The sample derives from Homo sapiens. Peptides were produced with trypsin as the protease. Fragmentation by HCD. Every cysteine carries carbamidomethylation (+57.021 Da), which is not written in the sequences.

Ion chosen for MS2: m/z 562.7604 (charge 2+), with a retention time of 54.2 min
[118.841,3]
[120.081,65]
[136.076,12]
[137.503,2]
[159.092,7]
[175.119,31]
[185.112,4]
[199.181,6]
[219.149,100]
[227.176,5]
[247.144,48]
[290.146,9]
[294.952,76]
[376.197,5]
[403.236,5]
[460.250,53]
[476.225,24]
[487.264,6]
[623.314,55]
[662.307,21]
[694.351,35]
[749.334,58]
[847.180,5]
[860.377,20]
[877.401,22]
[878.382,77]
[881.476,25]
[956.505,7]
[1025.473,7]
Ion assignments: y1 175.119, y2 290.146, y3 476.225, y4 662.307, y5 749.334, y6 878.382, b2 247.144, y6-H2O 860.377, a2 219.149, immonium F 120.081, immonium W 159.092
Best match: VFQ[Deamidated]SWWDR
Est. probability: 99%
Calculated monoisotopic mass: 1123.5087 Da
Mass error: -2.2 ppm
Cleavages seen: 6 of 7
Protein's organism: Homo sapiens
Observed mass: 1123.506 Da